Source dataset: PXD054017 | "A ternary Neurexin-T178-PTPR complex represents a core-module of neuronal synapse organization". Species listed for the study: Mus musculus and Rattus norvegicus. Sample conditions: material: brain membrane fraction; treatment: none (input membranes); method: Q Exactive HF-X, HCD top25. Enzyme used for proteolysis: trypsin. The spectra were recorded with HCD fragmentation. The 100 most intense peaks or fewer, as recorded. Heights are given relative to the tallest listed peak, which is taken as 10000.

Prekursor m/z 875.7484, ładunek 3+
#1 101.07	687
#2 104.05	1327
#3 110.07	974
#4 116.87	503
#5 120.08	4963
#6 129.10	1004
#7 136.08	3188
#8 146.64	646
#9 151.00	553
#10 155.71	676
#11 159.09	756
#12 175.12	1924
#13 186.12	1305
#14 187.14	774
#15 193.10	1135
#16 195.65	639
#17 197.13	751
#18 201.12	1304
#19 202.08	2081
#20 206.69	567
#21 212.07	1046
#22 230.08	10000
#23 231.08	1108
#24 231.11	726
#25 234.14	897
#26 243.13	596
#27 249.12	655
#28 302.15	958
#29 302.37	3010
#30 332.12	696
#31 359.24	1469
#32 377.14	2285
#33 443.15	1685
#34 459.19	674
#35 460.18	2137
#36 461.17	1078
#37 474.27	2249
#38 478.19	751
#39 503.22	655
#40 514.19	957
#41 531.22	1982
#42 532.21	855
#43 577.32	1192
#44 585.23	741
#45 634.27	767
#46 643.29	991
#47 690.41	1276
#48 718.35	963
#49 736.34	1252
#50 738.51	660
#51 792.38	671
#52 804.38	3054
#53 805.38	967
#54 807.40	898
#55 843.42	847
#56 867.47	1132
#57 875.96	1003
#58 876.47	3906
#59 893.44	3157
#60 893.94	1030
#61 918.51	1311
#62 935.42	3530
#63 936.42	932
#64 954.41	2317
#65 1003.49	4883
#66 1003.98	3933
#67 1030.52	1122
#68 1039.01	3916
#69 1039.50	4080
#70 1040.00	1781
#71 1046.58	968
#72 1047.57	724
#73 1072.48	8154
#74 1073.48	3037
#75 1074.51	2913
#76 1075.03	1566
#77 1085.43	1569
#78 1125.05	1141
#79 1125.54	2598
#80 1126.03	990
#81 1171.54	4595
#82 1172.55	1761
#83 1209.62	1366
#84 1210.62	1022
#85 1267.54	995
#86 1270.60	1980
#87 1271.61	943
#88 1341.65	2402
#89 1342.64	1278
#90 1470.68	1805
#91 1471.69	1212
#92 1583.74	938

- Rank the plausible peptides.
  * DNFTAAGYTTLEAVVHMSQDDLAR (0.99)

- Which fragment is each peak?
  101.07 -> imm. Q, 104.05 -> imm. M, 110.07 -> imm. H, 120.08 -> imm. F, 136.08 -> imm. Y, 175.12 -> y1, 202.08 -> a2, 212.07 -> b2-H2O, 230.08 -> b2, 231.08 -> b2 M+1, 231.11 -> FT-H2O internal, 243.13 -> LE internal, 249.12 -> FT internal, 359.24 -> y3, 377.14 -> b3, 460.18 -> b4-H2O, 461.17 -> b4-NH3, 474.27 -> y4, 478.19 -> b4, 531.22 -> b5-H2O, 532.21 -> b5-NH3, 792.38 -> y14 2+, 804.38 -> y7, 805.38 -> y7 M+1, 893.44 -> y16 2+, 893.94 -> y16 2+ M+1, 935.42 -> y8, 936.42 -> y8 M+1, 1003.49 -> y18 2+, 1003.98 -> y18 2+ M+1, 1030.52 -> y19-NH3 2+, 1039.01 -> y19 2+, 1039.50 -> y19 2+ M+1, 1040.00 -> y19 2+ M+2, 1072.48 -> y9, 1073.48 -> y9 M+1, 1074.51 -> y20 2+, 1075.03 -> y20 2+ M+1, 1125.05 -> y21 2+, 1125.54 -> y21 2+ M+1, 1126.03 -> y21 2+ M+2, 1171.54 -> y10, 1172.55 -> y10 M+1, 1267.54 -> b12-NH3, 1270.60 -> y11, 1271.61 -> y11 M+1, 1341.65 -> y12, 1342.64 -> y12 M+1, 1470.68 -> y13, 1471.69 -> y13 M+1, 1583.74 -> y14

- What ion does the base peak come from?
  The ion b2 gives the peak at m/z 230.08; it corresponds to the first 2 residues (DN), charge 1+.

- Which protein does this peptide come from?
  Ephrin type-A receptor 4 (Epha4, Q03137, Mus musculus), residues 930 to 953; the same sequence is also encoded elsewhere (other genes: 2).

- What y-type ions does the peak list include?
  y1, y3, y4, y7, y8, y9, y10, y11, y12, y13, y14, y16, y18, y19, y20 and y21.

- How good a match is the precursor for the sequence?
  A theoretical m/z of 875.7465 puts the error at +2.2 ppm.